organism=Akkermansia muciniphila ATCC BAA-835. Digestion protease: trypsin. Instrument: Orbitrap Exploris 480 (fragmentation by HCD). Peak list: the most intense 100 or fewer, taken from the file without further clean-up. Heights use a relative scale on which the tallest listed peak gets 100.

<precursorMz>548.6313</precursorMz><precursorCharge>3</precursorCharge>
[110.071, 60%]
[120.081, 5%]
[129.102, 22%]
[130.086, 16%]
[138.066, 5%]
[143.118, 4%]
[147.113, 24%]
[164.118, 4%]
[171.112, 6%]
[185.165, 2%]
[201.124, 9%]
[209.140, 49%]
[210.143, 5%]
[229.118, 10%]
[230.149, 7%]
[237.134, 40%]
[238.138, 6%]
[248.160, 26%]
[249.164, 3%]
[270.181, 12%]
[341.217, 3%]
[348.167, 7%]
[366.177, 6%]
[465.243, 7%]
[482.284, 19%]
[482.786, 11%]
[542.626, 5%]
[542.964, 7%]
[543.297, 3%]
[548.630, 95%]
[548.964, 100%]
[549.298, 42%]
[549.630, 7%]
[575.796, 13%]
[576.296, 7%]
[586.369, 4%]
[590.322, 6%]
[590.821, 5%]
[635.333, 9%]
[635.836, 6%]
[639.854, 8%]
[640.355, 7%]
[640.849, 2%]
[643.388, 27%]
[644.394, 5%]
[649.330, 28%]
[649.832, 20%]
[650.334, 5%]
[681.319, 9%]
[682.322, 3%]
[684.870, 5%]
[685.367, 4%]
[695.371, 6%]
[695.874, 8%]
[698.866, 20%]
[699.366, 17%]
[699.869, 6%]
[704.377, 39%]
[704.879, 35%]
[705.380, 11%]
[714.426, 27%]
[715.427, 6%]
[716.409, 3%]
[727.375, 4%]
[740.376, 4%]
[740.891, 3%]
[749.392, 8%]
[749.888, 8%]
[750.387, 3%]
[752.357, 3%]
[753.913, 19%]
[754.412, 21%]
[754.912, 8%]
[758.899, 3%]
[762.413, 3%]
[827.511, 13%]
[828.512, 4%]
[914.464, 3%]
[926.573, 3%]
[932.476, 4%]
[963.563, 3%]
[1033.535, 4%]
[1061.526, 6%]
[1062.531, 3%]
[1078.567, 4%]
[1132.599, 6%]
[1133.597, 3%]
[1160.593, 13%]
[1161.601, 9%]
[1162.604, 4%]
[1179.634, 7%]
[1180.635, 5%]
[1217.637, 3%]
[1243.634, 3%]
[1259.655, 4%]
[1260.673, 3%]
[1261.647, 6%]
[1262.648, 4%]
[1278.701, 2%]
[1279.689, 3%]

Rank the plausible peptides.
HVEVTDAIREFVTK
Conf.: very high, 99%

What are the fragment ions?
548.964: parent+++ iso1, 548.630: parent+++, 110.071: immonium H, 209.140: a2, 549.298: parent+++ iso2, 237.134: b2, 704.377: y12++, 704.879: y12++ iso1, 649.330: b11++, 248.160: y2, 147.113: y1, 129.102: y1-H2O, 754.412: y13++ iso1, 649.832: b11++ iso1, 698.866: b12++, 753.913: y13++, 482.284: y8++, 699.366: b12++ iso1, 130.086: y1-NH3, 575.796: b10++, 482.786: y8++ iso1, 705.380: y12++ iso2, 229.118: internal VE, 681.319: b6, 201.124: internal VT, 749.392: b13++, 639.854: y11++, 695.874: y12-H2O++ iso1, 749.888: b13++ iso1, 754.912: y13++ iso2, 1179.634: y10, 549.630: parent+++ iso3, 576.296: b10++ iso1, 542.964: parent-H2O+++ iso1, 640.355: y11++ iso1, 465.243: b4, 230.149: y2-H2O, 348.167: b3-H2O, 699.869: b12++ iso2, 590.322: y10++, 695.371: y12-H2O++, 366.177: b3, 238.138: b2 iso1, 650.334: b11++ iso2, 1180.635: y10 iso1, 542.626: parent-H2O+++, 590.821: y10++ iso1, 120.081: immonium F, 210.143: a2 iso1, 740.376: b13-H2O++, 682.322: b6 iso1, 762.413: y6-NH3, 752.357: b7, 543.297: parent-H2O+++ iso2, 249.164: y2 iso1, 963.563: y8, 750.387: b13++ iso2, 1278.701: y11
Likely also present: GIVLAGGGALLR (2+, m/z 548.85): 171.112: b2, 270.181: b3, 586.369: y6, 643.388: y7, 714.426: y8, 827.511: y9, 926.573: y10